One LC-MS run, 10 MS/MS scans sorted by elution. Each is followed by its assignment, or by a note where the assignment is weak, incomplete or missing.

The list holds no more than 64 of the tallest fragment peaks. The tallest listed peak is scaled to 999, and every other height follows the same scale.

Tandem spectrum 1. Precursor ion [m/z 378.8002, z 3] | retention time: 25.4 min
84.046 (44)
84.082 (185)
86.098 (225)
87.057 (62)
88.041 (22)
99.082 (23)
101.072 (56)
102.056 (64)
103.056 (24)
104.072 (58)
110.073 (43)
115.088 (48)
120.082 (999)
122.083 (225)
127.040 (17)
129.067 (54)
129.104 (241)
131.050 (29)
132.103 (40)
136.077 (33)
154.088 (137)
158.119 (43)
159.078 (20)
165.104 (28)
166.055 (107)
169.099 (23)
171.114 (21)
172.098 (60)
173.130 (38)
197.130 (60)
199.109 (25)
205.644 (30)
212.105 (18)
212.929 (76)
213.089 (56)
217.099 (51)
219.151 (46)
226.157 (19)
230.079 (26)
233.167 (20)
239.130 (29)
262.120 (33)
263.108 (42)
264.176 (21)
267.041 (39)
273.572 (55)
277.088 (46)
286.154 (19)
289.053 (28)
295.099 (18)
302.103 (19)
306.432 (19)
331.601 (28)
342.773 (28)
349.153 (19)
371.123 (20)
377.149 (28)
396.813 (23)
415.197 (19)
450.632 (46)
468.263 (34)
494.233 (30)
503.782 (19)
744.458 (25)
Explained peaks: -
Possible peptides: no peptide assigned

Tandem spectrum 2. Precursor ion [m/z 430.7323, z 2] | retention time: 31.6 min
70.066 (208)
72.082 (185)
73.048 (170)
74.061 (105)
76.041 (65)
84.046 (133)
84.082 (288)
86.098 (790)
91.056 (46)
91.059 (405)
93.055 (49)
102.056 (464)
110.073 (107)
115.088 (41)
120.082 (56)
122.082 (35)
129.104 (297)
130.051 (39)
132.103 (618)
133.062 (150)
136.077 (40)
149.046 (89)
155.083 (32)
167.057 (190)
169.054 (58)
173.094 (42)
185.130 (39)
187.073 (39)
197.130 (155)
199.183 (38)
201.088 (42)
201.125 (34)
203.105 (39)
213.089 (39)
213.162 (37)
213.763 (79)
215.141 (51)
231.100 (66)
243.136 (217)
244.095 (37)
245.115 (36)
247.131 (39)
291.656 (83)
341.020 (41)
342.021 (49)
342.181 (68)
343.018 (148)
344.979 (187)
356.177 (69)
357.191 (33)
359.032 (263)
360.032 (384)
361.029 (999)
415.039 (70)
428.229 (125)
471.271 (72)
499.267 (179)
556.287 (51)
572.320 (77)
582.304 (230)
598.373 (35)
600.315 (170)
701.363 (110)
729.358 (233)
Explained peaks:
mz,ion
132.10,y1
357.19,b3
428.23,b4
499.27,b5
600.32,b6
729.36,b7
243.14,y2-H2O
582.30,b6-H2O
291.66,b6-H2O 2+
356.18,b7-H2O 2+
471.27,a5
572.32,a6
701.36,a7
74.06,immonium T
84.05,immonium E-H2O
86.10,immonium L/I
102.06,immonium E
Possible peptides:
1. REAAATEI, probability 90%
Monoisotopic mass: 859.4399 Da; Bond coverage: 5 of 7; Protein: C-terminal-binding protein 2 (CTBP2, P56545)

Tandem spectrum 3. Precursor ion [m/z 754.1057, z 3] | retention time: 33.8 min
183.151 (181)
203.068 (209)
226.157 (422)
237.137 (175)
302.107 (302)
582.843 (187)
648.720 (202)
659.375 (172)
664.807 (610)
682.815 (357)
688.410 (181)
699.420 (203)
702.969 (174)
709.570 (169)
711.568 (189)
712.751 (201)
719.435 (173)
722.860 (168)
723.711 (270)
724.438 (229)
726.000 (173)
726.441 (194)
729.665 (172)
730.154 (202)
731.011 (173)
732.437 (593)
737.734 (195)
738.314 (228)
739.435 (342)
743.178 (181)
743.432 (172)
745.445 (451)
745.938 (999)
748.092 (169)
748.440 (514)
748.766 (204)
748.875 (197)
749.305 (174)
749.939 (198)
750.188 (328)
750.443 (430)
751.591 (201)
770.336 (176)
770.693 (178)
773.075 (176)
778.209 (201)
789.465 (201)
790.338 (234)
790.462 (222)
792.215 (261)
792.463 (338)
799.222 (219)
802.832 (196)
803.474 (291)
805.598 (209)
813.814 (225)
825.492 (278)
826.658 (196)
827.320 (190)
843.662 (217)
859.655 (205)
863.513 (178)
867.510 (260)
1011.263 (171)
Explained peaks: -
Possible peptides: none found

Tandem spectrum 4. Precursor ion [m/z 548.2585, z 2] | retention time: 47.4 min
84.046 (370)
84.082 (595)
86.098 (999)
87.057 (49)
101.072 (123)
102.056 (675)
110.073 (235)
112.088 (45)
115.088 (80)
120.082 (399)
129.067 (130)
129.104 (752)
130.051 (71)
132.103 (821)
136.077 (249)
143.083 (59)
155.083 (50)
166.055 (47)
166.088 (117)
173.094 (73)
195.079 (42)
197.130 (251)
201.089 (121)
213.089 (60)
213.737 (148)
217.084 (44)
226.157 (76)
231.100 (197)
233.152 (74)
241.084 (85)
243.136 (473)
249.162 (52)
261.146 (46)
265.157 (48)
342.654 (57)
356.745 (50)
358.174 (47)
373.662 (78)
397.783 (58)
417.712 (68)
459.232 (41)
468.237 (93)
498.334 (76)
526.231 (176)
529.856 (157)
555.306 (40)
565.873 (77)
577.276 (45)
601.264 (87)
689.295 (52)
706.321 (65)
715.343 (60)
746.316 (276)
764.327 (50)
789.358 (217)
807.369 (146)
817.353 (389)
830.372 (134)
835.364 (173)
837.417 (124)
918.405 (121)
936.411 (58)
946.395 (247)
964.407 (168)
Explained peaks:
mz,ion
132.10,y1
261.15,y2
837.42,y7
764.33,b6
835.36,b7
964.41,b8
243.14,y2-H2O
241.08,b2-H2O
526.23,b4-H2O
689.30,b5-H2O
746.32,b6-H2O
373.66,b6-H2O 2+
817.35,b7-H2O
946.40,b8-H2O
102.06,a1
231.10,a2
807.37,a7
936.41,a8
101.07,int GA-CO
129.07,int GA
173.09,int AE-CO
201.09,int AE
84.05,immonium E-H2O
86.10,immonium L/I
112.09,immonium R-NH3
136.08,immonium Y
Possible peptides:
1. EEERYGAEL, probability 90%
Monoisotopic mass: 1094.4880 Da; Bond coverage: 4 of 8; Protein: Mitochondrial potassium channel ATP-binding subunit (ABCB8, Q9NUT2)

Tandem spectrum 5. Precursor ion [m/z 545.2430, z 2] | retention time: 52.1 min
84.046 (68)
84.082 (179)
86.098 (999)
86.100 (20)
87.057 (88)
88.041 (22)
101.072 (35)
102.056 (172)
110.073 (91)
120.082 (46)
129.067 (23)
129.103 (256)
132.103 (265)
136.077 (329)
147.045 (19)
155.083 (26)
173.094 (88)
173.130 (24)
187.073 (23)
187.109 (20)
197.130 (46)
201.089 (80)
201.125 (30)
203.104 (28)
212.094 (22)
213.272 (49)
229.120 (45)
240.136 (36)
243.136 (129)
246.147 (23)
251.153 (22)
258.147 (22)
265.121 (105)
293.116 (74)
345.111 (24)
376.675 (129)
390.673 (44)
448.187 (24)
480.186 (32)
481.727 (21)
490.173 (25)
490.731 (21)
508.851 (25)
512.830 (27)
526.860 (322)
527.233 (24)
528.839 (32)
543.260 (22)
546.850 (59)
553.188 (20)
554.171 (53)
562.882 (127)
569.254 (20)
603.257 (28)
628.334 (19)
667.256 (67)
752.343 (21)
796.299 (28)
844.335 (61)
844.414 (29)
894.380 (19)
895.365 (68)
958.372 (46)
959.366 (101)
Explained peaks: -
Possible peptides: not identified

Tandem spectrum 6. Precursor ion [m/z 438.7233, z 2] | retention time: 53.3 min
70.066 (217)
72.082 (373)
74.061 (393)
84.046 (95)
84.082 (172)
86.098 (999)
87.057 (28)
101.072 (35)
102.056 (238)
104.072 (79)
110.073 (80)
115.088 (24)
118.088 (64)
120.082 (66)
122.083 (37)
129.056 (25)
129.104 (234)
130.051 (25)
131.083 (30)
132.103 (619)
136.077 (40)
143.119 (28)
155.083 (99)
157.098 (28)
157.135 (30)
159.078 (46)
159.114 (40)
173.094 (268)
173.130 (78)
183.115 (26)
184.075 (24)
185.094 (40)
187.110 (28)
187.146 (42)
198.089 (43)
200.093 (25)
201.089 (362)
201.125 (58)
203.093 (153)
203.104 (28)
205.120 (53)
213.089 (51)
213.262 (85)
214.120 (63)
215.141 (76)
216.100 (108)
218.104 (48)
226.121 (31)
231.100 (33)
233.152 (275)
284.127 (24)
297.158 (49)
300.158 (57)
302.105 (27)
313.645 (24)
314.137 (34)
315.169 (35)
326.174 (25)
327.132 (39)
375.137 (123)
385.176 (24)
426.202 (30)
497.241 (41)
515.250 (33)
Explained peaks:
mz,ion
132.10,y1
233.15,y2
201.09,b2
300.16,b3
515.25,b5
215.14,y2-H2O
497.24,b5-H2O
173.09,a2
198.09,int NT-H2O
203.10,int TE-CO
213.09,int TE-H2O
214.12,int VN
216.10,int NT
231.10,int TE
297.16,int VNT-H2O
315.17,int VNT
72.08,immonium V
74.06,immonium T
84.05,immonium E-H2O
86.10,immonium L/I
87.06,immonium N
102.06,immonium E
Possible peptides:
1. AEVNTETL, probability 85%
Monoisotopic mass: 875.4236 Da; Bond coverage: 5 of 7

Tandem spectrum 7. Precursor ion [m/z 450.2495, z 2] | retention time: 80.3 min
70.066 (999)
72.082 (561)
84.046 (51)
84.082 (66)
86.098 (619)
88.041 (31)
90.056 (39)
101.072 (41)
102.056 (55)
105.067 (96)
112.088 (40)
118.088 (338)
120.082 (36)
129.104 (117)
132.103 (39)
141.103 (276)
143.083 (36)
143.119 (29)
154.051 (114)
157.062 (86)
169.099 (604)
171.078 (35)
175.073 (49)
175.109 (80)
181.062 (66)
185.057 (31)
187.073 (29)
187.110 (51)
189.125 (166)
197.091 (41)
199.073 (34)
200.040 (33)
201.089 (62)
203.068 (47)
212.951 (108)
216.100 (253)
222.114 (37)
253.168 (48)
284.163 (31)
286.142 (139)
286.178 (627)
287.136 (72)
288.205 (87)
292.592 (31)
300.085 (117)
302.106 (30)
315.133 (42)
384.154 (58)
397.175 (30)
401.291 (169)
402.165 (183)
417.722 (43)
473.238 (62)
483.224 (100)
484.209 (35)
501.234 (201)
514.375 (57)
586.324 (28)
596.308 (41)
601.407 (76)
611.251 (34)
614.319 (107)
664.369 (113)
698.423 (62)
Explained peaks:
mz,ion
118.09,y1
189.13,y2
286.18,y3
216.10,b2
287.14,b3
402.17,b4
501.23,b5
614.32,b6
199.07,b2-NH3
384.15,b4-H2O
483.22,b5-H2O
484.21,b5-NH3
596.31,b6-H2O
473.24,a5
586.32,a6
141.10,int PA-CO
169.10,int PA
187.07,int AD
286.14,int ADV
315.13,int QAD
70.07,immonium P
72.08,immonium V
84.05,immonium Q-NH3
86.10,immonium L/I
88.04,immonium D
101.07,immonium Q
Possible peptides:
1. SQADVIPAV, probability 98%
Monoisotopic mass: 898.4760 Da; Bond coverage: 7 of 8; Protein: Molybdenum cofactor sulfurase (MOCOS, Q96EN8)

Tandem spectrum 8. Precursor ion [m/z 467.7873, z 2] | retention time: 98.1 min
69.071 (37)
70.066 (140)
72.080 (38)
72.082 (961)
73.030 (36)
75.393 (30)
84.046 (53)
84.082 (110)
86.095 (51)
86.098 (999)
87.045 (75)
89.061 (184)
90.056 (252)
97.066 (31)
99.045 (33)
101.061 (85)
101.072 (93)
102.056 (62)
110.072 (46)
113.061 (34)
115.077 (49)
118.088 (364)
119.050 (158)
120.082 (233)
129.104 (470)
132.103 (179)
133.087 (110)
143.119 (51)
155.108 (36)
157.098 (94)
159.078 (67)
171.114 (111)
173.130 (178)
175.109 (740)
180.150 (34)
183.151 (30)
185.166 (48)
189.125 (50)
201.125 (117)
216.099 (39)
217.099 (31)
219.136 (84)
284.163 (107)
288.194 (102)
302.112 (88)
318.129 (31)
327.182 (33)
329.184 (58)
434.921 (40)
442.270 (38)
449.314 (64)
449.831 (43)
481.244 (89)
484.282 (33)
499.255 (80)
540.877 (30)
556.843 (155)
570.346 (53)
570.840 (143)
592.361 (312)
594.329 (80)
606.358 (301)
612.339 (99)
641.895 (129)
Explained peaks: -
Possible peptides: unknown

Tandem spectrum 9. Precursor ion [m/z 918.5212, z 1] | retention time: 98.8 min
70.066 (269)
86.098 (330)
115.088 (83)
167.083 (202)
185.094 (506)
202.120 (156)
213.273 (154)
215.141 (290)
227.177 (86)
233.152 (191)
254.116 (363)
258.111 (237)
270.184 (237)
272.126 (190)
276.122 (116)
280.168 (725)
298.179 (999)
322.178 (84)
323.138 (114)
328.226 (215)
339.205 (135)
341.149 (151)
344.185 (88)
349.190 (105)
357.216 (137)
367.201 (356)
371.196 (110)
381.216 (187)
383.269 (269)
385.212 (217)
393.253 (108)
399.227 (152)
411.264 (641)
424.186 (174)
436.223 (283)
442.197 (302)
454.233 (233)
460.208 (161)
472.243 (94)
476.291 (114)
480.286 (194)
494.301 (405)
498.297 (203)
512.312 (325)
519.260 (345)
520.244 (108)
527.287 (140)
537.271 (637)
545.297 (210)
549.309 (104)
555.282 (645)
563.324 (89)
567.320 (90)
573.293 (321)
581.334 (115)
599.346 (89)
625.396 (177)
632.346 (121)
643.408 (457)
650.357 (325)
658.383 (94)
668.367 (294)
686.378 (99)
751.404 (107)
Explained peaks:
mz,ion
233.15,y2
643.41,y6
276.12,b3
460.21,b5
573.29,b6
686.38,b7
215.14,y2-H2O
328.23,y3-H2O
625.40,y6-H2O
442.20,b5-H2O
555.28,b6-H2O
668.37,b7-H2O
545.30,a6
658.38,a7
254.12,int SSP-H2O
272.13,int SSP
280.17,int PSI-H2O
298.18,int PSI
385.21,int SPSI
411.26,int PSIL
512.31,int PSILT
70.07,immonium P
86.10,immonium L/I
Possible peptides:
1. TSSPSILTL, probability 95%
Monoisotopic mass: 917.5070 Da; Bond coverage: 4 of 8

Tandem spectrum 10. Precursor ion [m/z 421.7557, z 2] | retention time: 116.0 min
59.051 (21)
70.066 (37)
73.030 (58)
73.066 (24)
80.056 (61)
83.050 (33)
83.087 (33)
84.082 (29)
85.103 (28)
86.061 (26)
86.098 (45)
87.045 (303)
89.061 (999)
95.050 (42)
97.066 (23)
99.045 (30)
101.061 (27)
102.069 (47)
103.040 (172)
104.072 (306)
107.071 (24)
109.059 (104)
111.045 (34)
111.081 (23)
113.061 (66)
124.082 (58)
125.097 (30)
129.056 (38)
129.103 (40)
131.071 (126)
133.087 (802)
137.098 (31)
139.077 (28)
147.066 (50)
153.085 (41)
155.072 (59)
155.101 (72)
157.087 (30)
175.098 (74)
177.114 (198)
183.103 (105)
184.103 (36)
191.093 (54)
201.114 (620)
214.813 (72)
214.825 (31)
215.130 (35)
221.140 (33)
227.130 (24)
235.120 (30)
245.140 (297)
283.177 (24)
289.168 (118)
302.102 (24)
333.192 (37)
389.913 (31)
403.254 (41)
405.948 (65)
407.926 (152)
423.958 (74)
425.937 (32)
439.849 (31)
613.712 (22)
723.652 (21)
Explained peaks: -
Possible peptides: no confident match

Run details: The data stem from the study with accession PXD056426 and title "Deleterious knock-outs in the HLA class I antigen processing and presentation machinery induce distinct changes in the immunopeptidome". Derived from Homo sapiens. The study examines how knocking out single genes of the HLA class I antigen processing and presentation machinery (B2M, TAP1, TAP2, TAPBP, IRF2, PDIA3, ERAP1, GANAB, SPPL3, CANX, CALR) in isogenic HAP1 cells changes the presented immunopeptidome compared with wild type cells. Three biological replicates per clone were immunoprecipitated for HLA-I peptides and measured by DDA and DIA, alongside shotgun proteomics. Sample conditions: strain: HAP1; material: cultured cells; extract: HLA class I immunopeptides (W6/32 immunoprecipitation). Undigested sample; no protease applied. How were the spectra acquired? On Q Exactive HF, using HCD.